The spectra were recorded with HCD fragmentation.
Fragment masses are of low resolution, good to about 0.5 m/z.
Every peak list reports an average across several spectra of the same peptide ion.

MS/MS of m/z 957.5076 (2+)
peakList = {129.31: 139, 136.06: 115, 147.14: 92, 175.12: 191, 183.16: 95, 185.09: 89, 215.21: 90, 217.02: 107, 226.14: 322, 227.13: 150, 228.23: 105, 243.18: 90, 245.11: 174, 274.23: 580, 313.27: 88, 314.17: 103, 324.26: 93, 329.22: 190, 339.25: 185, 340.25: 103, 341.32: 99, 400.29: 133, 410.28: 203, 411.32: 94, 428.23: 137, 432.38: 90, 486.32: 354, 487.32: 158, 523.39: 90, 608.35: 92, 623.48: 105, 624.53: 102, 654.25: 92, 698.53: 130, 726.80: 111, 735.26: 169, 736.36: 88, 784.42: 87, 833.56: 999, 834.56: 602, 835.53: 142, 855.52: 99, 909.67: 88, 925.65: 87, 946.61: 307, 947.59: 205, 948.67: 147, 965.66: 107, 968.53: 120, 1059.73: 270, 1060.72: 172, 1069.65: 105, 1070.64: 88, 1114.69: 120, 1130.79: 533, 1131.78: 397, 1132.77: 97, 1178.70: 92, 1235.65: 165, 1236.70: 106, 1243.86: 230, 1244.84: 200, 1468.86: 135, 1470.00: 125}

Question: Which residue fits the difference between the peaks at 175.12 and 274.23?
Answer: The interval measures 99.11 and matches valine (V), residue mass 99.07.

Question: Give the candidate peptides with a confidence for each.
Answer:
1. DESNPQIALLPLHPDVR - confident

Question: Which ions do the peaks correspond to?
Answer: y7 (833.56) | y7 isotope (834.56) | y2 (274.23) | y10 (1130.79) | y10 isotope (1131.78) | y4 (486.32) | y8 (946.61) | y9 (1059.73) | y11 (1243.86) | y8 isotope (947.59) | y11 isotope (1244.84) | y1 (175.12) | b2 (245.11) | y9 isotope (1060.72) | y13++ (735.26) | y4 isotope (487.32) | b4-H2O (428.23) | y13 (1468.86) | y13 isotope (1470.00) | b9 (968.53) | y5 (623.48) | b3-H2O (314.17) | b8 (855.52) | b11 (1178.70) | b6-NH3 (654.25) | b7 (784.42)

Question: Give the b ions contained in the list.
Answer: b2, b7, b8, b9 and b11.